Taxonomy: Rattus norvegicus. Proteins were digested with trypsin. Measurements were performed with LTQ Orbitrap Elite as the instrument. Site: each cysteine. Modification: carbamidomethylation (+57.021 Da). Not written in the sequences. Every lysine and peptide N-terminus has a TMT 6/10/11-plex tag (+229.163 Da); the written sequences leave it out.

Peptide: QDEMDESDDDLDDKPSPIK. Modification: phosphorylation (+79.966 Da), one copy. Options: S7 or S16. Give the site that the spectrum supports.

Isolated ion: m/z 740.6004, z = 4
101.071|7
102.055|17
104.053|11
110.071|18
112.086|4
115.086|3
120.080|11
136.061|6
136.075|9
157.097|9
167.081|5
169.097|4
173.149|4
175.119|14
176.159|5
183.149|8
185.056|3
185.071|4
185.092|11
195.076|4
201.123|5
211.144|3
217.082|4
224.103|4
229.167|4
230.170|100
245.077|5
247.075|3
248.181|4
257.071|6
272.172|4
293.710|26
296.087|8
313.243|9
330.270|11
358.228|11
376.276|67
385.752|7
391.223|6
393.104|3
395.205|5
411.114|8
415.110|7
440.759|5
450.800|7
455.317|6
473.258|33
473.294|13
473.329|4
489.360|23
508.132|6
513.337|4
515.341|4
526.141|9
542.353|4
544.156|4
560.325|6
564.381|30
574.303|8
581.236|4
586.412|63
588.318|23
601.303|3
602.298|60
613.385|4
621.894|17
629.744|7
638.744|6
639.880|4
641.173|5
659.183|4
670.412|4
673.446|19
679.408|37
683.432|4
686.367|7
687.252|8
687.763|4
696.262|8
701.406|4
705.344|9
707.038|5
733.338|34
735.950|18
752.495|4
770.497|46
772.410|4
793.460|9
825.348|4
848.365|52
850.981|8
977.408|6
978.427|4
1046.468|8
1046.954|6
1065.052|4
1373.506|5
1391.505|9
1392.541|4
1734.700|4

On the basis of y6^2+ at 564.381, y8^2+ at 679.408 and y5 at 770.497, the site that fits is S7, not S16. So it is S7: QDEMDES[Phospho]DDDLDDKPSPIK.

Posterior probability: 0.99
Peaks accounted for: 101.071 [imm. Q], 102.055 [imm. E], 104.053 [imm. M], 157.097 [internal PS-CO], 167.081 [internal PS-H2O], 183.149 [internal PI-CO], 185.092 [internal PS], 211.144 [internal PI], 217.082 [internal DE-CO], 230.170 [cleaved tag], 245.077 [internal DE], 247.075 [internal MD], 293.710 [y3^2+], 358.228 [b1], 376.276 [y1], 385.752 [y5^2+], 455.317 [internal KP], 473.258 [b2], 473.294 [internal DK], 489.360 [y2], 542.353 [internal KPS], 564.381 [y6^2+], 574.303 [a3], 586.412 [y3], 588.318 [internal DDK], 602.298 [b3], 613.385 [y7-NH3^2+], 621.894 [y7^2+], 673.446 [y4], 679.408 [y8^2+], 701.406 [internal LDDK], 705.344 [a4], 733.338 [b4], 735.950 [y9^2+], 770.497 [y5], 793.460 [y10^2+], 848.365 [b5], 850.981 [y11^2+], 977.408 [b6], 1391.505 [b10-H3PO4]